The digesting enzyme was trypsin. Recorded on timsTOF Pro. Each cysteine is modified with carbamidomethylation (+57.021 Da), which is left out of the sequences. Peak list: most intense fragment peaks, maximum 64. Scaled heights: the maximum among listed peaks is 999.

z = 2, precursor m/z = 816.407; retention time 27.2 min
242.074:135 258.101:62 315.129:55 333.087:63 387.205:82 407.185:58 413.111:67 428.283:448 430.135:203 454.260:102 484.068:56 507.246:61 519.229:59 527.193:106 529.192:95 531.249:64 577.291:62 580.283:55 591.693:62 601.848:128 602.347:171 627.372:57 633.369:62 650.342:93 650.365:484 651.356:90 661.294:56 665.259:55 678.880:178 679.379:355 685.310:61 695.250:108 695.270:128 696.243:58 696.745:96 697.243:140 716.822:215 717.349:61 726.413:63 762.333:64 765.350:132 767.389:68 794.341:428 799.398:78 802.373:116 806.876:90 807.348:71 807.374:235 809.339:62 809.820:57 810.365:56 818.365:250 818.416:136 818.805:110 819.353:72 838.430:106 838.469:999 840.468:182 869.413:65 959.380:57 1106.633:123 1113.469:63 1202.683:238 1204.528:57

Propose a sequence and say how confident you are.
{"DCGPPPAVPNAQPALK": "very high"}

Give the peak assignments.
838.469	y8+
650.365	y13++
428.283	y4+
794.341	b8+
1202.683	y12+
430.135	b4+
678.880	y14++
602.347	y12++ 13C
601.848	y12++
695.270	b7+
527.193	b5+
333.087	b3+
627.372	y6+
1204.528	b12+

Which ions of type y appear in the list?
y4, y6, y8, y12, y13 and y14.